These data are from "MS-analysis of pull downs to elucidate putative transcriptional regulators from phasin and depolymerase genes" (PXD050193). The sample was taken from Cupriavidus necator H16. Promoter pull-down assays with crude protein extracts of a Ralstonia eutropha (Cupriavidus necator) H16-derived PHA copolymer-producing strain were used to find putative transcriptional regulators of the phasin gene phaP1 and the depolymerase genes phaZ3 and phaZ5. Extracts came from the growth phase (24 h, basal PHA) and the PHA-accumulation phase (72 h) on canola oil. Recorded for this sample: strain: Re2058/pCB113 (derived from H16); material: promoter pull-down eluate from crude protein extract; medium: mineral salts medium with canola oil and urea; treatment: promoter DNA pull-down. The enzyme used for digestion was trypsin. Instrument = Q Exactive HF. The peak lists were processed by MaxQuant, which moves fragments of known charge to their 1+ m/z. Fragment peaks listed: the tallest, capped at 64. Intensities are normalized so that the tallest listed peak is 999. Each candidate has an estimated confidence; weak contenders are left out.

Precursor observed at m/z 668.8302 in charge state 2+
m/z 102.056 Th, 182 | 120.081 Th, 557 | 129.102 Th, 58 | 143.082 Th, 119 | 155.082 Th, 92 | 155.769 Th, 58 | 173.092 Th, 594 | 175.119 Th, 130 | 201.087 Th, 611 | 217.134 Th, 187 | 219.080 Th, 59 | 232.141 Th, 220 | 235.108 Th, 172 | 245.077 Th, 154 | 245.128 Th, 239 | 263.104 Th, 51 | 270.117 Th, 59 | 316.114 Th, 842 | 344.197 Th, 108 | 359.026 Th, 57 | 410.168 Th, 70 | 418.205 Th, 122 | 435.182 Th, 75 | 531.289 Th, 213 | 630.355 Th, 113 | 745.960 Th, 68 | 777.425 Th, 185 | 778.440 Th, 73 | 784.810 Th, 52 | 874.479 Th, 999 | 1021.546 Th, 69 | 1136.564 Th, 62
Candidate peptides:
* AEDFPFVLGEGR (prob. 99%)
Calculated mass: 1335.6459 Da; Bond coverage: 9 of 11; Stretches of unproven order: A1-E2, G9-E10
Fragment ions:
* 175.12 = y1
* 232.14 = y2
* 418.21 = y4
* 531.29 = y5
* 630.36 = y6
* 777.43 = y7
* 874.48 = y8
* 1021.55 = y9
* 1136.56 = y10
* 201.09 = b2
* 316.11 = b3
* 173.09 = a2
* 217.13 = internal-FP-CO
* 235.11 = internal-DF-CO
* 245.08 = internal-ED
* 245.13 = internal-FP
* 263.10 = internal-DF
* 344.20 = internal-PFV
* 102.06 = imm. E
* 120.08 = imm. F